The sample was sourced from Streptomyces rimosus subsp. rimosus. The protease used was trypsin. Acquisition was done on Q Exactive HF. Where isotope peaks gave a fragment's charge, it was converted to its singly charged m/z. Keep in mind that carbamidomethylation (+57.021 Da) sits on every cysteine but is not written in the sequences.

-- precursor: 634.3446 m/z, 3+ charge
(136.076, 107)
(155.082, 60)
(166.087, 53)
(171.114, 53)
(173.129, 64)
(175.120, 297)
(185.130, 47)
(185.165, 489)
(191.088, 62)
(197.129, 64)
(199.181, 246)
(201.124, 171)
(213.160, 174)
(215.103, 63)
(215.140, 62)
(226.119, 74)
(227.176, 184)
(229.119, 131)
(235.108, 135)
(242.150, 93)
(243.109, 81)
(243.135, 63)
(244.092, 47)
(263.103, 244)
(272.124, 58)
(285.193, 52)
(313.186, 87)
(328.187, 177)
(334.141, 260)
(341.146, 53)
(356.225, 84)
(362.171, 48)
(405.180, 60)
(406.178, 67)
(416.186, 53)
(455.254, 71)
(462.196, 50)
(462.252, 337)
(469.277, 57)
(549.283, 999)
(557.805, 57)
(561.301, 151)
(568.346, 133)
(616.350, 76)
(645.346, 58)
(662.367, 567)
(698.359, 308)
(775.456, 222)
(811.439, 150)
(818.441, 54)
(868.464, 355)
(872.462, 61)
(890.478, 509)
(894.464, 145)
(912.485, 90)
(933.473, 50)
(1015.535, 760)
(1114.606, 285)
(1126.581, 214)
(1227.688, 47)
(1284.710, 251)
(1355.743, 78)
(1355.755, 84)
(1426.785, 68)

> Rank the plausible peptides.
{"LLGGQVGGETVDLLSGMVR": "secure"}

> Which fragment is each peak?
y5 at 549.283, y6 at 662.367, y8 at 890.478, y4 at 462.252, y1 at 175.120, a2 at 199.181, y7 at 775.456, b12 at 1126.581, b2 at 227.176, int. VDL at 328.187, int. TV at 201.124, b9 at 811.439, y18^2+ at 894.464, b6 at 568.346, int. DL at 229.119, b10 at 912.485, int. GGQ at 243.109, int. TV-28 at 173.129, int. VD at 215.103, y8-18 at 872.462, y6-17 at 645.346, b5 at 469.277, int. LG at 171.114, int. GGE at 244.092

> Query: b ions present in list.
b2, b5, b6, b9, b10 and b12.

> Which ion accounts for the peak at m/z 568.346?
Ion b6 is the peak at m/z 568.346: the first 6 residues (LLGGQV), charge 1+.

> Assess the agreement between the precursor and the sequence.
The calculated m/z comes out at 634.3435, for an error of +1.7 ppm.